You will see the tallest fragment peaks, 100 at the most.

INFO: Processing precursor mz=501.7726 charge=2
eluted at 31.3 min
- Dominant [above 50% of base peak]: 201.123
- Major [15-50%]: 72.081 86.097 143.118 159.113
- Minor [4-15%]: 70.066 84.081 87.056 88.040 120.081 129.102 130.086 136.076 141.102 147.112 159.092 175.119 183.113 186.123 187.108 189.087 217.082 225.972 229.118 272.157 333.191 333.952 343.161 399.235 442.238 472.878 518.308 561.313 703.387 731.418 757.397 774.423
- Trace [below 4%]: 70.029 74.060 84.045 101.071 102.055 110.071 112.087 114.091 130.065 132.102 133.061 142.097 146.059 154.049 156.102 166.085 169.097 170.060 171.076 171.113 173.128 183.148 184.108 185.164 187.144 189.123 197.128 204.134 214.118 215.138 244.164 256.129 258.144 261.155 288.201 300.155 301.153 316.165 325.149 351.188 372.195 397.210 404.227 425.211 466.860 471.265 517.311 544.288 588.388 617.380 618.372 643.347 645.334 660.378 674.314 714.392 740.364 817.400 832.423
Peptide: GLEWIAASR
Match probability: 65%
Other possibilities: (+57.02)-LEWIAASR 5%; none of these 30%
More than one sequence is compatible with the scan.
Observed mass: 1001.531 Da
Fragment annotation (best match): imm. E-H2O 84.045; imm. L/I 86.097; imm. E 102.055; imm. R-NH3 112.087; a2 143.118; imm. W 159.092; b2 171.113; y1 175.119; a3 272.157; b3 300.155; y3-NH3 316.165; y3 333.191; y4 404.227; y5 517.311; y6 703.387; y7 832.423

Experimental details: Cleavage enzyme: trypsin. Mass spectrometer Q Exactive, fragmentation HCD.